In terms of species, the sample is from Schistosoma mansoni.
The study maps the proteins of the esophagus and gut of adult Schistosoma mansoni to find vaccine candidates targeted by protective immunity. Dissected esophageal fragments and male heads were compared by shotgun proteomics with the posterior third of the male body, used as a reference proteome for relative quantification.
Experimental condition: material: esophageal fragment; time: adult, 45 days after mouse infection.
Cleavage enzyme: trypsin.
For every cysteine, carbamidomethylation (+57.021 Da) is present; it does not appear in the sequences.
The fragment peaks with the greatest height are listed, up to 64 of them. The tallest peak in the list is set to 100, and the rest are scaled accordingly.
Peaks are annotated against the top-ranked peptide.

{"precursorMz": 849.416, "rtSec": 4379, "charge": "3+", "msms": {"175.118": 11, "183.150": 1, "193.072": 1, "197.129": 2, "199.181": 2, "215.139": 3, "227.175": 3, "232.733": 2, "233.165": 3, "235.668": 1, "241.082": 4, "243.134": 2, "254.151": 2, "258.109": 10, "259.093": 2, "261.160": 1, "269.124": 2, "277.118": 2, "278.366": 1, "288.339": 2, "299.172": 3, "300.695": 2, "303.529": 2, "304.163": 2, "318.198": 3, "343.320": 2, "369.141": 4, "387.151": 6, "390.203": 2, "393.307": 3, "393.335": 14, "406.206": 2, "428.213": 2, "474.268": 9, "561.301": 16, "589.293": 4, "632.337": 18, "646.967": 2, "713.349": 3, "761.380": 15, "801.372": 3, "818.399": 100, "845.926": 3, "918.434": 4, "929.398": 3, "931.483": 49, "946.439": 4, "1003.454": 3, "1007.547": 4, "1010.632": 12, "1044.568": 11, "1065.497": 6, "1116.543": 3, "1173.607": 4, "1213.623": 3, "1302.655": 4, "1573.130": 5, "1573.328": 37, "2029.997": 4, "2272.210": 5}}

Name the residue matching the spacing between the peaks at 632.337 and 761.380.
Spacing 129.043 -> glutamate (E), residue mass 129.043.

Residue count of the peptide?
The peptide is 24 residues long.

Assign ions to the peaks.
175.12 [y1], 304.16 [y2], 474.27 [y4], 561.30 [y5], 632.34 [y6], 761.38 [y7], 818.40 [y8], 931.48 [y9], 1044.57 [y10], 1173.61 [y11], 1302.66 [y12], 243.13 [b2], 946.44 [b9], 1003.45 [b10], 1116.54 [b11], 801.37 [y8-NH3], 929.40 [b9-NH3], 215.14 [a2], 918.43 [a9], 199.18 [internal-IL-CO], 227.18 [internal-IL], 241.08 [internal-EE-H2O], 258.11 [internal-QE], 259.09 [internal-EE], 299.17 [internal-GIQ], 369.14 [internal-QEE-H2O], 387.15 [internal-QEE], 428.21 [internal-GIQE]

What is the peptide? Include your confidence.
IEDGNNFGVGIQEEILGEASGIER
Chance of being right: 0.99

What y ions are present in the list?
y1, y2, y4, y5, y6, y7, y8, y9, y10, y11 and y12.

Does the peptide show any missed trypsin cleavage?
None were missed.

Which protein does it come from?
Proteasome activator PA28-gamma (PA28-gamma, C1LZ83), residues 143 to 166.

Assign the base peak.
The m/z 818.399 peak is y8, meaning the last 8 residues (GEASGIER), charge 1+.